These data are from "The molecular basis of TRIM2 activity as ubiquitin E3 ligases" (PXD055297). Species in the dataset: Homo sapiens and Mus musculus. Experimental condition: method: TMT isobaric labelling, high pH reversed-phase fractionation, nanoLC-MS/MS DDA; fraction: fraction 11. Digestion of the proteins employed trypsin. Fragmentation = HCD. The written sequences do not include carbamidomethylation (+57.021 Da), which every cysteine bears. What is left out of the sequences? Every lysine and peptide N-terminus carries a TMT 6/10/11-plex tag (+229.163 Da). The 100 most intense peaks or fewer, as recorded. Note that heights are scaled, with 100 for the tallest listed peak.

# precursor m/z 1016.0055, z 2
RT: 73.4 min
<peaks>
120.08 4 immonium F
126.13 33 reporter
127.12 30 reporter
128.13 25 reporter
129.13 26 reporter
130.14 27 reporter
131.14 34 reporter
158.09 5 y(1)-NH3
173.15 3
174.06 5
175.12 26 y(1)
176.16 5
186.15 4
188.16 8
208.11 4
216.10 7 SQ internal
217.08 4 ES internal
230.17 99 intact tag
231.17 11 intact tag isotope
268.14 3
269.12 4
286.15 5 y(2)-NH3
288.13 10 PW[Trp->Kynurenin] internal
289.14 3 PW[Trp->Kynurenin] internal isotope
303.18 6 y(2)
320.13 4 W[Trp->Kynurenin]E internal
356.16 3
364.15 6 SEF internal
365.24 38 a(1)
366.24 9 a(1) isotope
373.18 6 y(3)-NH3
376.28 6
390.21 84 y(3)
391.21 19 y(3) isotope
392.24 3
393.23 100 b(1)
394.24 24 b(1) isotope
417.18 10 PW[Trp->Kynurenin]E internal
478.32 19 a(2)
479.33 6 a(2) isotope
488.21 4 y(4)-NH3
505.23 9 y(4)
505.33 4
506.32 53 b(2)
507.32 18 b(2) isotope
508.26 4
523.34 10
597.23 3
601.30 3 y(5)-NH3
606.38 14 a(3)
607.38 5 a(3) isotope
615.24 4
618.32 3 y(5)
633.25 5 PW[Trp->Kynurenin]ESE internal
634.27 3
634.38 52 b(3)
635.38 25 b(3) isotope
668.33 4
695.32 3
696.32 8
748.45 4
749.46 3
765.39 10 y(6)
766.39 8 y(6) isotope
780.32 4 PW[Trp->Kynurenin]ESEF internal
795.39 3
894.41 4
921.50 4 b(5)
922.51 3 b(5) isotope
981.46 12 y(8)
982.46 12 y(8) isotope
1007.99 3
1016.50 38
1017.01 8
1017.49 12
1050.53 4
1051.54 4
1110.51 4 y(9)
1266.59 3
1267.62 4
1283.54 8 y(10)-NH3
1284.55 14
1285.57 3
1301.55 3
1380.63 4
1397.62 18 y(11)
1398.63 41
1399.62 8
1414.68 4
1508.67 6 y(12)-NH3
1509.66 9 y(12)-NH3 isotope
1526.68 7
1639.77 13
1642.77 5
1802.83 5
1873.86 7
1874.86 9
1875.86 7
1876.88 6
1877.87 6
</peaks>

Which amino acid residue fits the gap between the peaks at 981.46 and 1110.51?
Subtraction gives 129.05, which matches the residue mass of glutamate (E) (129.04).

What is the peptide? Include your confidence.
YIQPW[Trp->Kynurenin]ESEFIDSQR
ID confidence: 0.90
Not ruled out: none